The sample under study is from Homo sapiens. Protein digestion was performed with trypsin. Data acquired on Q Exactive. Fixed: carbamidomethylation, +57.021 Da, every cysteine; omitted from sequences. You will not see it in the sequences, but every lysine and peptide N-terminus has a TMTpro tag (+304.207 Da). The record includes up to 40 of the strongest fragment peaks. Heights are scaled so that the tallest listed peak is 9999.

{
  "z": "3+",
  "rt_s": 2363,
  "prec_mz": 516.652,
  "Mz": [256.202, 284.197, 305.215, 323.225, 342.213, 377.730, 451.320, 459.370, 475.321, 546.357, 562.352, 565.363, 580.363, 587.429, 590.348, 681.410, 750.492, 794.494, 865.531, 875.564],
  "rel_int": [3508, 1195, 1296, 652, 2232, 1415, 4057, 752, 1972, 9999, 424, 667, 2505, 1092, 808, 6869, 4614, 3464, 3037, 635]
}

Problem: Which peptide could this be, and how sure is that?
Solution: AVAHALTEK
P(correct): 0.99

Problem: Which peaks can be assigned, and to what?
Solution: 451.320 [y1], 580.363 [y2], 681.410 [y3], 794.494 [y4], 865.531 [y5], 475.321 [b2], 546.357 [b3], 342.213 [b4^2], 377.730 [b5^2], 562.352 [y2-H2O], 305.215 [cleaved tag]

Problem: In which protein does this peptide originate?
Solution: T-complex protein 1 subunit gamma (CCT3, P49368), residues 417 to 425.

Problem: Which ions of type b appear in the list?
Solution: b2, b3, b4 and b5.

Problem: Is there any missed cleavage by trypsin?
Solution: Missed sites: 0.